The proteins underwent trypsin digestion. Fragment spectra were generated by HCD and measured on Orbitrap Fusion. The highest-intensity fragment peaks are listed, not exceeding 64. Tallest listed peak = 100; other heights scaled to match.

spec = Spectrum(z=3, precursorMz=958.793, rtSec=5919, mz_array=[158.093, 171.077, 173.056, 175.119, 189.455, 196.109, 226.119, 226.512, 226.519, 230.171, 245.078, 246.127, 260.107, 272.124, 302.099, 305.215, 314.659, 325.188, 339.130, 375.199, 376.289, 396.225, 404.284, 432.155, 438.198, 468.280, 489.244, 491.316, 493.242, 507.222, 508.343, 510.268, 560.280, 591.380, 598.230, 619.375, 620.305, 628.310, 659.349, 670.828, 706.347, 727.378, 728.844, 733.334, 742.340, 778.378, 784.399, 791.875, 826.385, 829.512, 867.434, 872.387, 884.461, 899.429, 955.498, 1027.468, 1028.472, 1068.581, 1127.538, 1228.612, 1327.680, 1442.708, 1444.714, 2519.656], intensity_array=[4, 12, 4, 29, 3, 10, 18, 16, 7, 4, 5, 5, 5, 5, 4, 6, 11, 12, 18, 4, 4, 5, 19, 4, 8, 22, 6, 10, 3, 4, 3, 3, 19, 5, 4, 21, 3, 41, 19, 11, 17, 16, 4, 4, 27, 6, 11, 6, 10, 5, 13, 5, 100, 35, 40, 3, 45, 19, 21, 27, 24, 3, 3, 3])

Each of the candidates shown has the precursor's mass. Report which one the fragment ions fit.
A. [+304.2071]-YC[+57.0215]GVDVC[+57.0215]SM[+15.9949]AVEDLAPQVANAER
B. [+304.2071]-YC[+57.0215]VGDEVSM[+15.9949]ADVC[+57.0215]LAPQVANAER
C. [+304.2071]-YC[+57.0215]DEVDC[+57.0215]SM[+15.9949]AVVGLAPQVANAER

Which one? B, [+304.2071]-YC[+57.0215]VGDEVSM[+15.9949]ADVC[+57.0215]LAPQVANAER. b and y ions matched: 12 for A, 18 for B and 11 for C.

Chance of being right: 0.90
Ion assignments:
y1 +R 175.119
y3 +AE 375.199
y4 +N 489.244
y5 +A 560.280
y6 +V 659.349
y8 +PQ 884.461
y9 +A 955.498
y10 +L 1068.581
y11 +C[+57.0215] 1228.612
y12 +V 1327.680
y13 +D 1442.708
b1 +[+304.2071]-Y 468.280
b2 +C[+57.0215] 628.310
b3 +V 727.378
b4 +G 784.399
b5 +D 899.429
b6 +E 1028.472
b7 +V 1127.538
y1-NH3 158.093
y8-NH3 867.434
int GD 173.056
int PQ 226.119
int DE 245.078
int C[+57.0215]V 260.107
int VGD 272.124
int GDE 302.099
int PQV 325.188
int APQV 396.225
int C[+57.0215]VGD 432.155
int PQVAN 510.268
cleaved tag 305.215